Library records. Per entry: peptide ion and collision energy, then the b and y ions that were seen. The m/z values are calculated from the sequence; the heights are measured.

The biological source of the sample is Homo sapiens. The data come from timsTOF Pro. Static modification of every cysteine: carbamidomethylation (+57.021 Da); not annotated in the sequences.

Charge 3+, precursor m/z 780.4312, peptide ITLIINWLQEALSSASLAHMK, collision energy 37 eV
328.223	47	b3
415.212	56	y3
422.721	74	y8++
441.307	48	b4
486.249	27	y4
599.333	28	y5
668.434	28	b6
686.365	51	y6
743.390	37	y14++
757.403	31	y7
844.435	100	y8
854.513	49	b7
893.451	65	y16++
931.467	38	y9
949.993	50	y17++
1006.535	33	y18++
1044.551	40	y10
1063.077	34	y19++
1097.090	69	b20++
1115.588	56	y11
1244.630	28	y12

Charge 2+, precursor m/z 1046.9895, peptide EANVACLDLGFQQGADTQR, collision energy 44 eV
414.198	78	b4
485.235	83	b5
519.252	47	y4
645.266	48	b6
647.311	76	y6
758.350	91	b7
775.369	33	y7
873.377	70	b8
903.428	53	y8
986.461	48	b9
1050.496	53	y9
1107.518	85	y10
1190.551	74	b11
1220.602	100	y11
1318.610	29	b12
1335.629	22	y12
1446.668	17	b13
1608.744	48	y14

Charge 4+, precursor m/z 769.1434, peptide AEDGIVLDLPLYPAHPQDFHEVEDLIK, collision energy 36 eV
316.114	57	b3
373.135	69	b4
486.219	47	b5
565.298	70	y9++
585.288	23	b6
617.350	31	y5
716.419	17	y6
735.367	65	y12++
887.942	100	y15++
926.483	44	b9
969.473	79	y16++
982.520	22	y8
1074.542	83	y18++
1131.084	70	y19++

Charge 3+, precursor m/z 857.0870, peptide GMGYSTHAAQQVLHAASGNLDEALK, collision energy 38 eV
331.234	54	y3
460.277	63	y4
613.312	100	y12++
616.280	67	b12++
734.293	55	b7
741.351	58	b14++
776.870	97	b15++
783.418	59	y15++
859.452	46	y8
941.437	56	b19++
946.484	46	y9
997.979	54	b20++
1017.521	22	y10
1037.537	51	y20++
1055.492	40	b21++
1088.558	60	y11
1120.013	92	b22++
1155.532	96	b23++
1191.096	76	y23++
1231.552	36	b12

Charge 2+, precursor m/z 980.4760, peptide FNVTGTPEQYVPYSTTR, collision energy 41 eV
262.119	50	b2
361.187	46	b3
377.214	72	y3
462.235	39	b4
464.246	56	y4
519.256	23	b5
620.304	93	b6
724.362	100	y6
823.431	29	y7
974.458	32	b9
986.494	45	y8
1114.553	17	y9
1137.521	30	b10
1236.589	33	b11
1243.595	49	y10
1340.648	22	y11
1496.706	18	b13
1498.717	30	y13
1599.765	30	y14